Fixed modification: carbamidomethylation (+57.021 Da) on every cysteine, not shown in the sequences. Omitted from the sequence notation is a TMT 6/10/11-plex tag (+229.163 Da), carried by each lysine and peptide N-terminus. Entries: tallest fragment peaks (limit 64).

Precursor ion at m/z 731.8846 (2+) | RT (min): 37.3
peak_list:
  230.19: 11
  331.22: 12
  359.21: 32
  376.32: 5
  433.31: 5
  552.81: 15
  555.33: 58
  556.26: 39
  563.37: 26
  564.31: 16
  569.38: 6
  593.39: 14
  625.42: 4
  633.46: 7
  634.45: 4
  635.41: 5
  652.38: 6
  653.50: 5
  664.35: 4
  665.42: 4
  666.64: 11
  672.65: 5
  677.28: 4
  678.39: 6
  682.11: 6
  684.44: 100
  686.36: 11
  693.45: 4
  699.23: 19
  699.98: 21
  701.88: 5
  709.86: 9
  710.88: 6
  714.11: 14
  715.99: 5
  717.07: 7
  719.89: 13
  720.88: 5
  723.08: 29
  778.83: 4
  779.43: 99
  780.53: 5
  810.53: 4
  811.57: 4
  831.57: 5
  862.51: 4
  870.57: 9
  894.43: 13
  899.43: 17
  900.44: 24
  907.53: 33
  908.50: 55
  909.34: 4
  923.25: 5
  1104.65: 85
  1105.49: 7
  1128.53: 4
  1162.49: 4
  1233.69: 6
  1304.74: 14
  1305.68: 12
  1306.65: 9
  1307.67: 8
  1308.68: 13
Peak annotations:
y1: 376.32
y2: 433.31
y3: 593.39
y5: 779.43
y6: 894.43
y8: 1104.65
y8 2+: 552.81
b1: 359.21
b3: 569.38
b4: 684.44
b6: 870.57
a1: 331.22
prec-H2O 2+: 723.08
y5 isotope: 780.53
y8 isotope: 1105.49
Interpretation: EPLDGECGK [confident, 99%]
Modifications: only the fixed ones
Formula: C56[13C]8H105N13[15N]2O21S
Monoisotopic mass: 1461.7539 Da
Precursor mass error: +0.5 ppm
Explained intensity: 43%
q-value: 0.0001
Taxon: Homo sapiens
Observed mass: 1461.755 Da
Residues whose order the peaks leave open: P2-L3, G5-E6

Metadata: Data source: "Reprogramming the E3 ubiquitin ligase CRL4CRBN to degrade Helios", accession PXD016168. Sample from Homo sapiens. Conditions of this sample: run type: fraction series; strain: Jurkat; material: cells; health: T-cell acute lymphoblastic leukemia cell line; time: 4 hours; tmt channels: vehicle (DMSO) x3, ALV1 1 µM, ALV2 1 µM; fraction: 14. The proteins were cleaved with trypsin. Setup: Orbitrap Fusion Lumos, CID. Fragment tolerance: 0.5 m/z.